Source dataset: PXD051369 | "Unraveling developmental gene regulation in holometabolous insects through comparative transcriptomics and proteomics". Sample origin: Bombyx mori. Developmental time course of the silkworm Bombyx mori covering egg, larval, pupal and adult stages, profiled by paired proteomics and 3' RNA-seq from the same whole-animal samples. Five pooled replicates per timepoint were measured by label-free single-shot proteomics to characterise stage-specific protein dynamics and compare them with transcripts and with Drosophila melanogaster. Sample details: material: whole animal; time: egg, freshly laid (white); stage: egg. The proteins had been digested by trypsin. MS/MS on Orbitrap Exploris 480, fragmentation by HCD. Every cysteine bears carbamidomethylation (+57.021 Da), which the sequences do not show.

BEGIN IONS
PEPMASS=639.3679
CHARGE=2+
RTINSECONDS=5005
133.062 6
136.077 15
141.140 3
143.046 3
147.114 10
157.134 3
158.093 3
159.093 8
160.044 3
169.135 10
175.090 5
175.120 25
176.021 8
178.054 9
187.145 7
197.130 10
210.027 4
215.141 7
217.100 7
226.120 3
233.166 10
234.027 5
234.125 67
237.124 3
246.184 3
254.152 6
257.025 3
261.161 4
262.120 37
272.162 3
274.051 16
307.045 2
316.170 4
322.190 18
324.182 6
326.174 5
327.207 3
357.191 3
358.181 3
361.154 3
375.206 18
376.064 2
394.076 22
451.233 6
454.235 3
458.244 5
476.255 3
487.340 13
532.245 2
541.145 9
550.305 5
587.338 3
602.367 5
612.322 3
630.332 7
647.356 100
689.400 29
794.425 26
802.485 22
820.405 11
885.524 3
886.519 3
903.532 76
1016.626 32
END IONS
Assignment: NFITISDALKR - 99%
Modified residues: none
Chemical formula: C57H96N16O17
Precursor mass error: +5.7 ppm
Explained intensity: 50%
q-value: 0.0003
Ion assignments: 175.120 -> y1, 487.340 -> y4, 602.367 -> y5, 689.400 -> y6, 802.485 -> y7, 903.532 -> y8, 1016.626 -> y9, 262.120 -> b2, 375.206 -> b3, 476.255 -> b4, 158.093 -> y1-NH3, 885.524 -> y8-H2O, 357.191 -> b3-H2O, 358.181 -> b3-NH3, 458.244 -> b4-H2O, 234.125 -> a2, 187.145 -> IT-CO internal, 197.130 -> IT-H2O internal, 215.141 -> IT internal, 233.166 -> FI-CO internal, 261.161 -> FI internal